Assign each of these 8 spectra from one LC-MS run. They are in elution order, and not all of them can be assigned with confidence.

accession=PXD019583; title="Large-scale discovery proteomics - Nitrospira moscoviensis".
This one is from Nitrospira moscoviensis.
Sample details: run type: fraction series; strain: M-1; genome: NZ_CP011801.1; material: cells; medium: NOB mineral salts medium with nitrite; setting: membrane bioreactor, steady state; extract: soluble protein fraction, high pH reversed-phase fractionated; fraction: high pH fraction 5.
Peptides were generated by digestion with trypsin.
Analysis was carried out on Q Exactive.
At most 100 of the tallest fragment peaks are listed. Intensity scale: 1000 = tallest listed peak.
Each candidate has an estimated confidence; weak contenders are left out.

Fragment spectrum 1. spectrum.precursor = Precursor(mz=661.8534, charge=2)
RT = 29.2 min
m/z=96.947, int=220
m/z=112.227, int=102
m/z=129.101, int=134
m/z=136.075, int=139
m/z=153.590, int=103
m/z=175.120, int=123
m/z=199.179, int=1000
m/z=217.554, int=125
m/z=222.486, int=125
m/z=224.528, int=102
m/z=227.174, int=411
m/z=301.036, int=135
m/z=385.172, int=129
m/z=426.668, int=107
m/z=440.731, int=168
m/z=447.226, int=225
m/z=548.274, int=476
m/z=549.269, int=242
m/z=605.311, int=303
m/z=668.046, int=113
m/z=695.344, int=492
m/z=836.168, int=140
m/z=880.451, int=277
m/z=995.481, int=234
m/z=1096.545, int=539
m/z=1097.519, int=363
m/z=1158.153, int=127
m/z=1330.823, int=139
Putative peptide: IITDK[+57.0215]FTGQSR (75%)
Peaks accounted for:
| m/z | ion |
|---|---|
| 199.18 | a2 |
| 1096.55 | y9 |
| 695.34 | y6 |
| 548.27 | y5 |
| 227.17 | b2 |
| 605.31 | y10++ |
| 880.45 | y7 |
| 995.48 | y8 |
| 447.23 | y4 |
| 440.73 | y7++ |
| 175.12 | y1 |

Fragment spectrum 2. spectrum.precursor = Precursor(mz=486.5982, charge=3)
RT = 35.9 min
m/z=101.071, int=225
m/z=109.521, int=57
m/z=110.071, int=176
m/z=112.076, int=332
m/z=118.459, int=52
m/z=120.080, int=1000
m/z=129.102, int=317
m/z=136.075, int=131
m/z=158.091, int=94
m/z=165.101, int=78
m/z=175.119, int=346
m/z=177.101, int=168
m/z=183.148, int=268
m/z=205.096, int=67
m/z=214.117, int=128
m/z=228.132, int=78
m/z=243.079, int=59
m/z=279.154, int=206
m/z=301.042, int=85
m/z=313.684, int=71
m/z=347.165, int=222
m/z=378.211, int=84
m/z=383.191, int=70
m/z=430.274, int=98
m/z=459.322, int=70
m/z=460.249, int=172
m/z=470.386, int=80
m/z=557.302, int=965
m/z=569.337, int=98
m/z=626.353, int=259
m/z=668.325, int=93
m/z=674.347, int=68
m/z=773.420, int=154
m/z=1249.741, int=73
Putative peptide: KNVAK[+27.9949]GFQPLGDR (90%)
Peaks accounted for:
| m/z | ion |
|---|---|
| 120.08 | Imm-F |
| 557.30 | y5 |
| 175.12 | y1 |
| 626.35 | b6 |
| 101.07 | Imm-Q |
| 347.17 | y3 |
| 279.15 | y5++ |
| 460.25 | y4 |
| 177.10 | int. GF-CO |
| 773.42 | b7 |
| 214.12 | int. NV |
| 569.34 | b5 |
| 158.09 | y1-NH3 |
| 668.33 | y6-NH3 |
| 378.21 | b7-H2O++ |
| 228.13 | int. AK[+27.9949] |
| 313.68 | b6++ |
| 383.19 | int. PLGD |
| 205.10 | int. GF |

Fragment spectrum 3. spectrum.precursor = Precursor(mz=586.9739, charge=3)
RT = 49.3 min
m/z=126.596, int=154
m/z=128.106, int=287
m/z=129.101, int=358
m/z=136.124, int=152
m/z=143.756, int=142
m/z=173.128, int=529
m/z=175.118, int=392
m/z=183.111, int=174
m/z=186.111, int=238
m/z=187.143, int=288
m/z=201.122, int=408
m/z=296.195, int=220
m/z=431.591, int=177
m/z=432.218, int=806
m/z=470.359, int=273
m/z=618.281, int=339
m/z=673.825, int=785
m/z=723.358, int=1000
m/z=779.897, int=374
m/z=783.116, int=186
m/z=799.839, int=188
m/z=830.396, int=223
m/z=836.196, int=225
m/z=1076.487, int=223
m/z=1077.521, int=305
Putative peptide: VTIVGGRPVFDAN[+0.9840]GAER (90%)
Peaks accounted for:
| m/z | ion |
|---|---|
| 723.36 | y14++ |
| 432.22 | y4 |
| 673.83 | y13++ |
| 173.13 | a2 |
| 201.12 | b2 |
| 175.12 | y1 |
| 779.90 | y15++ |
| 618.28 | y6 |
| 1076.49 | y10 |
| 296.20 | b3-H2O |
| 183.11 | b2-H2O |

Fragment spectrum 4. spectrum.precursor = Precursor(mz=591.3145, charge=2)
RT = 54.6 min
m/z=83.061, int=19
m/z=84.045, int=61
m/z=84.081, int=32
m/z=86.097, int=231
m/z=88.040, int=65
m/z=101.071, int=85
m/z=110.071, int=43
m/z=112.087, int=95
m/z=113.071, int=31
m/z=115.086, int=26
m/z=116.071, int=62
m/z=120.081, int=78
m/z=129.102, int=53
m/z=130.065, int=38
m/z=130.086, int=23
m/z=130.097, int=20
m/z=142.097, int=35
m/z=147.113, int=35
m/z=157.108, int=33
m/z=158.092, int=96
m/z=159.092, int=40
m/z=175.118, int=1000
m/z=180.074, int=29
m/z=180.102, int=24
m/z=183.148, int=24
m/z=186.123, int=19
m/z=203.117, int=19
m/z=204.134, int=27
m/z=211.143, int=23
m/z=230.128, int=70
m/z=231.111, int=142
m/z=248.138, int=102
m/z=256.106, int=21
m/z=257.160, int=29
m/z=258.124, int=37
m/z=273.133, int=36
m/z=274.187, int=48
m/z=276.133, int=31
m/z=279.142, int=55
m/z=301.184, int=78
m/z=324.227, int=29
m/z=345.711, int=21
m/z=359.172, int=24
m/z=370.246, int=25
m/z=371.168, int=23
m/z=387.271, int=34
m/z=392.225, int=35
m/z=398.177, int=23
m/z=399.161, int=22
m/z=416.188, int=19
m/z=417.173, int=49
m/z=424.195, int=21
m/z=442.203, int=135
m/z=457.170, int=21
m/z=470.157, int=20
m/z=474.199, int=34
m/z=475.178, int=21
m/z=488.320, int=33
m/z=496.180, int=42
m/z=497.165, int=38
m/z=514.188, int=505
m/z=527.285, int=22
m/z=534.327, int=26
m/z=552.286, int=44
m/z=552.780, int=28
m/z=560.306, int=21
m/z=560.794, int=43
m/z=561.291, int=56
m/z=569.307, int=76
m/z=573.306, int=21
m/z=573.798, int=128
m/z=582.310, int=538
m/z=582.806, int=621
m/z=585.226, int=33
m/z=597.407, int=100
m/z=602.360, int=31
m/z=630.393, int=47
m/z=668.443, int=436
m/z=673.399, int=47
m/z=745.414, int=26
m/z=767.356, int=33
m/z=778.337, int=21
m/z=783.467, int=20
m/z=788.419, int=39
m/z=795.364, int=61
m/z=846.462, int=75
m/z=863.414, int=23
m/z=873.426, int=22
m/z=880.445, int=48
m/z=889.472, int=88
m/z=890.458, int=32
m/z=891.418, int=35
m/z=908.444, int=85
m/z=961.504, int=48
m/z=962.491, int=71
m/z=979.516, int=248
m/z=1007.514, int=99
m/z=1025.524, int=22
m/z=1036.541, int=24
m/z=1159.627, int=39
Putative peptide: no peptide assigned

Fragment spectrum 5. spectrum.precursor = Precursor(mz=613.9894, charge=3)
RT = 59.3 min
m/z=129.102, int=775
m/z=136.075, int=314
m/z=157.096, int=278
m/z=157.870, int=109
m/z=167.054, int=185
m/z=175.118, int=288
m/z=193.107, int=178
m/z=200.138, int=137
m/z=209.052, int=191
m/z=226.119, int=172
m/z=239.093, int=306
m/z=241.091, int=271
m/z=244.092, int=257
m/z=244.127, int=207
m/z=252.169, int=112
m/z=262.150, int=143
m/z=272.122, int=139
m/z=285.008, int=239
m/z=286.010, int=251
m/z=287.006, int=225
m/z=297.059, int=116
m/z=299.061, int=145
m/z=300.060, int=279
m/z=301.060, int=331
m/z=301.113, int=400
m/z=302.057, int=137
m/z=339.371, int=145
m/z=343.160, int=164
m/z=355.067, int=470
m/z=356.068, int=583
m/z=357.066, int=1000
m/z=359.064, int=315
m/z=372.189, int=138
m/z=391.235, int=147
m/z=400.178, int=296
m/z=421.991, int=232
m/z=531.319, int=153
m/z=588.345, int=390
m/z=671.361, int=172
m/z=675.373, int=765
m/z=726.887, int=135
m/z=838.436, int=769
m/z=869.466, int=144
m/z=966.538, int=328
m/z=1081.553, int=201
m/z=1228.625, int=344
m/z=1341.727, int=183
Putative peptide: VGDQVLFDKYSGSK[+27.9949]LR (85%); or VGDQVLFDKYSGS[+27.9949]KLR (5%)
Peaks accounted for for the first candidate:
| m/z | ion |
|---|---|
| 129.10 | a2 |
| 838.44 | y7 |
| 675.37 | y6 |
| 301.11 | int. GDQ |
| 588.35 | y5 |
| 1228.63 | y10 |
| 966.54 | y8 |
| 136.08 | Imm-Y |
| 400.18 | b4 |
| 175.12 | y1 |
| 157.10 | b2 |
| 244.09 | int. DQ |
| 244.13 | a3 |
| 1081.55 | y9 |
| 1341.73 | y11 |
| 671.36 | y11++ |
| 343.16 | int. DQV |
| 531.32 | y4 |
| 272.12 | b3 |

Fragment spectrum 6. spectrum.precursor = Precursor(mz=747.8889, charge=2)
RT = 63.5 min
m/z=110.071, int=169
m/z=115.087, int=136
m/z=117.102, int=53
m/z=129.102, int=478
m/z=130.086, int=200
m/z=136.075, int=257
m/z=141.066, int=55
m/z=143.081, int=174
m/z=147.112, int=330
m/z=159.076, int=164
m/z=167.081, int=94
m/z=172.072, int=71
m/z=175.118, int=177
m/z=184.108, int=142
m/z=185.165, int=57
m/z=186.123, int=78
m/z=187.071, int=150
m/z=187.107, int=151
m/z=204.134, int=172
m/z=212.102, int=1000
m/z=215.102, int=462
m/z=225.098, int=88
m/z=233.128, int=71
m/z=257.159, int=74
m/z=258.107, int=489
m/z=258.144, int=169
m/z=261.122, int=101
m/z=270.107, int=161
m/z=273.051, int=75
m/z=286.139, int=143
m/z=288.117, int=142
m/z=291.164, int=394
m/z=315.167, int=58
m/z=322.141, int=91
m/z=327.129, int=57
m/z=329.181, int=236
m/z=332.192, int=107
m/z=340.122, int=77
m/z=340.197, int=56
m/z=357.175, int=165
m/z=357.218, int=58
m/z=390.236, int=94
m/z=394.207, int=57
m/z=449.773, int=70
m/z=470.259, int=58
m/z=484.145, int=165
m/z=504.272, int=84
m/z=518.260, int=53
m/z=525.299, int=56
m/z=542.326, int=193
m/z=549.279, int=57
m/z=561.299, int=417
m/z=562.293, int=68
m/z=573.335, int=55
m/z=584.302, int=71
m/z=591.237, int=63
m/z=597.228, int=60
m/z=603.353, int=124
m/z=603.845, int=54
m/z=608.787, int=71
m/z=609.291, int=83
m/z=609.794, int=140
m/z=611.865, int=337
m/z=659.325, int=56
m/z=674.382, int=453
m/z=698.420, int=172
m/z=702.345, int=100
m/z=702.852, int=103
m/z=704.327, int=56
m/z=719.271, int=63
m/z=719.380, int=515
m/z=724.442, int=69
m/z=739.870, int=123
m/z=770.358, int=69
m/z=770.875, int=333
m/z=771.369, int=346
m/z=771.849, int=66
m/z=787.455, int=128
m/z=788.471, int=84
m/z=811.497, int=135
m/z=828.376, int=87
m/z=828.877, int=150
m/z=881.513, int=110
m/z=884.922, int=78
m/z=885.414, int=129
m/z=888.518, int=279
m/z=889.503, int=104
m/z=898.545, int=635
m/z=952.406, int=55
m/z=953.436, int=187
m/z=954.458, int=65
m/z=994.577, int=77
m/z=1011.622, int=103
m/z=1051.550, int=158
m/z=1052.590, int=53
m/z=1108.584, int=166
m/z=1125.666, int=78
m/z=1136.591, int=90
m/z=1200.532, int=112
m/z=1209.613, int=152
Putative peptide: C[+39.9949]EPNLSLRPLGQK (75%)
Peaks accounted for:
| m/z | ion |
|---|---|
| 898.55 | y8 |
| 129.10 | y1-H2O |
| 611.87 | y11++ |
| 147.11 | y1 |
| 130.09 | y1-NH3 |
| 542.33 | y5 |
| 953.44 | b8 |
| 698.42 | y6 |
| 258.14 | y2-NH3 |
| 484.15 | b4 |
| 811.50 | y7 |
| 603.35 | y11-NH3++ |
| 881.51 | y8-NH3 |
| 332.19 | y3 |
| 1011.62 | y9 |
| 1125.67 | y10 |
| 273.05 | b2 |
| 257.16 | y2-H2O |
| 449.77 | y8++ |
| 597.23 | b5 |
| 315.17 | y3-NH3 |
| 525.30 | y5-NH3 |

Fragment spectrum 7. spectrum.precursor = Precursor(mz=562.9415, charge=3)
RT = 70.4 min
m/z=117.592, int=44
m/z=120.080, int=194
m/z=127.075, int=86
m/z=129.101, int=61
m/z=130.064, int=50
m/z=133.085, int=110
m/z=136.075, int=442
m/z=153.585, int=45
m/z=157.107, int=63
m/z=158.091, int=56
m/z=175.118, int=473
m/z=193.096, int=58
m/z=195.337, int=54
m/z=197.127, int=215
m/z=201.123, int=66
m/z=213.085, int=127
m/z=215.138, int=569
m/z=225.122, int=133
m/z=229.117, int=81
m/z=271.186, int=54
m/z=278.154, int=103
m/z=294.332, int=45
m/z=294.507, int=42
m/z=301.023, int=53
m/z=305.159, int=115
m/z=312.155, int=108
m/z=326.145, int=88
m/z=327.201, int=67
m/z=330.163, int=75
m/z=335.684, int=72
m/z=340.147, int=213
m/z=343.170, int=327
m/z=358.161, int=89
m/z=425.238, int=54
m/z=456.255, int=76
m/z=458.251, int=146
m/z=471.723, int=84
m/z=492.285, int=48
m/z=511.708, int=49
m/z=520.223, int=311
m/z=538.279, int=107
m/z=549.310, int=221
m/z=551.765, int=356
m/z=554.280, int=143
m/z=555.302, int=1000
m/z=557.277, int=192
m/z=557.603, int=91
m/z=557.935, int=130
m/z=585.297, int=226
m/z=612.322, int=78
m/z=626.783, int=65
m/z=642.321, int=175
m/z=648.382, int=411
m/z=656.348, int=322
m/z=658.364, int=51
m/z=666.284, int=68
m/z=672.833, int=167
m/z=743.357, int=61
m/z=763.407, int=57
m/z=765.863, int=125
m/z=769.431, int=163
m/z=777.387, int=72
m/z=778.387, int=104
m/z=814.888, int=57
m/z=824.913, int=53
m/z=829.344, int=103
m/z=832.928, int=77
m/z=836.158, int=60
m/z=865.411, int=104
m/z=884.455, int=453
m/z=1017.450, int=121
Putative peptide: RADIEGYPDVGGLFR, carrying a sodium ion in place of a proton (+21.982 Da) at an undetermined site (90%)
Peaks accounted for:
| m/z | ion |
|---|---|
| 175.12 | y1 |
| 136.08 | Imm-Y |
| 648.38 | y6 |
| 551.77 | y10++ |
| 343.17 | b3 |
| 520.22 | b9++ |
| 585.30 | b5 |
| 549.31 | y5 |
| 340.15 | int. DIE-H2O |
| 120.08 | Imm-F |
| 557.28 | p-NH3+++ |
| 642.32 | b6 |
| 672.83 | y12++ |
| 765.86 | y14++ |
| 305.16 | y2-NH3 |
| 865.41 | y8-NH3 |
| 358.16 | int. DIE |
| 326.15 | b3-NH3 |
| 456.26 | b4 |
| 327.20 | int. VGGL |
| 626.78 | b12++ |
| 157.11 | y1-H2O |
| 158.09 | y1-NH3 |
| 511.71 | b9-NH3++ |
| 492.29 | y4 |

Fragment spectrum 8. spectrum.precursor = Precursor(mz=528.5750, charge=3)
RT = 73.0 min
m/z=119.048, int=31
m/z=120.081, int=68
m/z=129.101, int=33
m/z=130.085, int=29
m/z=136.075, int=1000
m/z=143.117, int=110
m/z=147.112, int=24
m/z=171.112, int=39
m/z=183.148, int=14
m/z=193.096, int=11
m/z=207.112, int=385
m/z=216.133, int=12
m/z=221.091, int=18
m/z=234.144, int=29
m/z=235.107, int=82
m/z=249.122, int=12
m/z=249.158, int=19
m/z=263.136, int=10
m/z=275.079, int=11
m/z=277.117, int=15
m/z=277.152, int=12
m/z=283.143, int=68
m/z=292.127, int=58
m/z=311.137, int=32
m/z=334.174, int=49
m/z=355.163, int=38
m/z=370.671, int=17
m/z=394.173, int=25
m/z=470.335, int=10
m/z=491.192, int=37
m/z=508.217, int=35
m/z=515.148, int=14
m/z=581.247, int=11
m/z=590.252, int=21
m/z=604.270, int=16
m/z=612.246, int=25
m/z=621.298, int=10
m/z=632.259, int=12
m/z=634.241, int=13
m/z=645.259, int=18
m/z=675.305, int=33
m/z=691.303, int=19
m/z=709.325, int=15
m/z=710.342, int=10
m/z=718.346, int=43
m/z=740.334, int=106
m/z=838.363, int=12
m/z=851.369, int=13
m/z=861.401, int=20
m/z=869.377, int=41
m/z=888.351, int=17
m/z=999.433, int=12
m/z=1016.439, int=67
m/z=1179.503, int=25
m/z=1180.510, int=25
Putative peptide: AYGLYFEPLNC[+57.0215]SK + a sodium ion in place of a proton (+21.982 Da) (site open) (90%)
Peaks accounted for:
| m/z | ion |
|---|---|
| 136.08 | Imm-Y |
| 207.11 | a2 |
| 143.12 | int. GL-CO |
| 235.11 | b2 |
| 283.14 | int. YF-CO |
| 120.08 | Imm-F |
| 1016.44 | y8 |
| 292.13 | b3 |
| 334.17 | int. YGL |
| 718.35 | y6 |
| 869.38 | y7 |
| 171.11 | int. GL |
| 491.19 | y4-NH3 |
| 508.22 | y4 |
| 129.10 | y1-H2O |
| 675.31 | y11++ |
| 311.14 | int. YF |
| 130.09 | y1-NH3 |
| 234.14 | y2 |
| 394.17 | y3 |
| 1180.51 | y9 isotope |
| 1179.50 | y9 |
| 147.11 | y1 |
| 590.25 | y9++ |
| 249.16 | int. LY-CO |
| 221.09 | int. YG |
| 604.27 | y5-NH3 |
| 851.37 | y7-H2O |
| 216.13 | y2-H2O |
| 277.15 | int. LY |
| 581.25 | y9-H2O++ |
| 275.08 | int. NC[+57.0215] |
| 193.10 | int. YG-CO |
| 621.30 | y5 |